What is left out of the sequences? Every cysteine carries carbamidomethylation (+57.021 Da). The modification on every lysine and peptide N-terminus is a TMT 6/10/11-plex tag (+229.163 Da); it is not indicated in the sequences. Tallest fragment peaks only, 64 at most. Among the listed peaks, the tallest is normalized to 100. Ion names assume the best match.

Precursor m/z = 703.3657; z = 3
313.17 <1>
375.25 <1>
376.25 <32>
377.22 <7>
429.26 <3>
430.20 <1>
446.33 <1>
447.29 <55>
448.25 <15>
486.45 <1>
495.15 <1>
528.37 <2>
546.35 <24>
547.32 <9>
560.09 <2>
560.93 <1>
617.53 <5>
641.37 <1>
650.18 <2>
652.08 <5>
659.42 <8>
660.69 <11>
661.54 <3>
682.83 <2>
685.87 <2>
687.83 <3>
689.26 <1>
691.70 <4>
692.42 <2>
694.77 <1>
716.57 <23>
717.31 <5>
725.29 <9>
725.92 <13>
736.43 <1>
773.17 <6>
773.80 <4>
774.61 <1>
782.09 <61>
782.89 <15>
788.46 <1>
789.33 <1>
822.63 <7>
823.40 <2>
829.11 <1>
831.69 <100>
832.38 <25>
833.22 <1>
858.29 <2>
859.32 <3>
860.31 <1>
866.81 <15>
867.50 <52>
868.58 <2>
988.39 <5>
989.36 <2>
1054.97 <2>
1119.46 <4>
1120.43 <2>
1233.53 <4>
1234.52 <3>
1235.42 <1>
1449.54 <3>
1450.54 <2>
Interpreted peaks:
- b12(2+), 831.69
- b11(2+), 782.09
- y2, 447.29
- y1, 376.25
- y3, 546.35
- b10-18(2+), 716.57
- y2+i, 448.25
- b13(2+), 866.81
- b9(2+), 660.69
- b10(2+), 725.29
- y3+i, 547.32
- y4, 659.42
- y1+i, 377.22
- b6, 988.39
- b8(2+), 617.53
- b7, 1119.46
- b8, 1233.53
- b5, 859.32
- y2-18, 429.26
- b8+i, 1234.52
- b10, 1449.54
- b6+i, 989.36
- b7+i, 1120.43
- y3-18, 528.37
- b10+i, 1450.54
- b5+i, 860.31
- y2-18+i, 430.20
Top candidate: LEEEEEMNSELVAK
Match confidence: 99%
Competing matches: none close
Calculated monoisotopic mass: 2107.0760 Da | Error: -0.4 ppm | From protein: Myosin, heavy polypeptide 13, skeletal muscle (Myh13, B1AR69) | Organism: Mus musculus | Stretches of unproven order: L1-E5

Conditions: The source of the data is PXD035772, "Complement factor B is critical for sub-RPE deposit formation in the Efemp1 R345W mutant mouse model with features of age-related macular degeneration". The sample material stems from Mus musculus. Digestion was done with trypsin. Spectra from Orbitrap Fusion Lumos, fragmentation method CID. Expect fragment mass errors of up to 0.5 m/z.